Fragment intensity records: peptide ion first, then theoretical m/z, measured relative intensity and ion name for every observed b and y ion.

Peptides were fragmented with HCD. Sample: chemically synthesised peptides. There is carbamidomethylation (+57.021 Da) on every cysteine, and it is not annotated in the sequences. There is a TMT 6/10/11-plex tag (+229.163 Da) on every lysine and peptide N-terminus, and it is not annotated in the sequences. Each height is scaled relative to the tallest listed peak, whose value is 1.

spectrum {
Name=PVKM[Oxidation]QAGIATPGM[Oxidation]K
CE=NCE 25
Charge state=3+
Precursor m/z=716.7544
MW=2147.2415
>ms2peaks
339.196 / 0.18 [y4++]
389.720 / 0.09 [y5++]
565.344 / 0.18 [b6++]
593.855 / 0.09 [b7++]
650.397 / 0.45 [b8++]
677.385 / 0.64 [y4]
685.915 / 0.55 [b9++]
736.439 / 1.00 [b10++]
778.433 / 0.18 [y5]
849.470 / 0.18 [y6]
1019.576 / 0.09 [y8]
}

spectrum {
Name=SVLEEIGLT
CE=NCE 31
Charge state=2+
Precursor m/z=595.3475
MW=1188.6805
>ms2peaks
120.066 / 0.05 [y1]
233.150 / 0.06 [y2]
403.255 / 0.01 [y4]
416.271 / 0.06 [b2]
529.355 / 0.12 [b3]
658.397 / 0.24 [b4]
787.440 / 1.00 [b5]
900.524 / 0.27 [b6]
957.545 / 0.98 [b7]
1070.630 / 0.03 [b8]
}

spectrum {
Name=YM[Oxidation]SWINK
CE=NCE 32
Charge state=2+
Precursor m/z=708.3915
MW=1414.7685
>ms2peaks
376.276 / 0.65 [y1]
393.234 / 0.88 [b1]
490.319 / 1.00 [y2]
540.269 / 0.20 [b2]
603.403 / 0.68 [y3]
627.301 / 0.18 [b3]
789.482 / 0.52 [y4]
813.380 / 0.21 [b4]
876.514 / 0.61 [y5]
926.464 / 0.23 [b5]
1023.549 / 0.18 [y6]
1040.507 / 0.16 [b6]
}

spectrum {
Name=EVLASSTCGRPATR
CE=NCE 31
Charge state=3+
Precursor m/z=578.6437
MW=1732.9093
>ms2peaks
175.119 / 1.00 [y1]
222.632 / 0.06 [y4++]
276.167 / 0.05 [y2]
329.193 / 0.08 [y6++]
359.213 / 0.38 [b1]
409.208 / 0.04 [y7++]
444.257 / 0.70 [y4]
458.281 / 0.29 [b2]
459.732 / 0.05 [y8++]
503.248 / 0.06 [y9++]
571.365 / 0.41 [b3]
582.283 / 0.19 [y11++]
638.825 / 0.26 [y12++]
642.402 / 0.52 [b4]
645.837 / 0.54 [b10++]
688.359 / 0.69 [y13++]
729.434 / 0.30 [b5]
729.882 / 0.12 [b12++]
780.406 / 0.87 [b13++]
816.466 / 0.17 [b6]
917.514 / 0.16 [b7]
}

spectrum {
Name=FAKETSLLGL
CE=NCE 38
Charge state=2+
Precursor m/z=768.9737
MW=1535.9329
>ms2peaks
132.102 / 0.03 [y1]
189.123 / 0.05 [y2]
302.207 / 0.03 [y3]
377.239 / 0.10 [b1]
448.276 / 0.05 [b2]
518.316 / 0.22 [b5++]
561.832 / 1.00 [b6++]
603.371 / 0.03 [y6]
618.374 / 0.86 [b7++]
674.916 / 0.38 [b8++]
703.426 / 0.15 [b9++]
805.534 / 0.01 [b3]
934.576 / 0.02 [b4]
1035.624 / 0.02 [b5]
1089.672 / 0.02 [y8]
1122.656 / 0.03 [b6]
1160.709 / 0.02 [y9]
1235.740 / 0.02 [b7]
}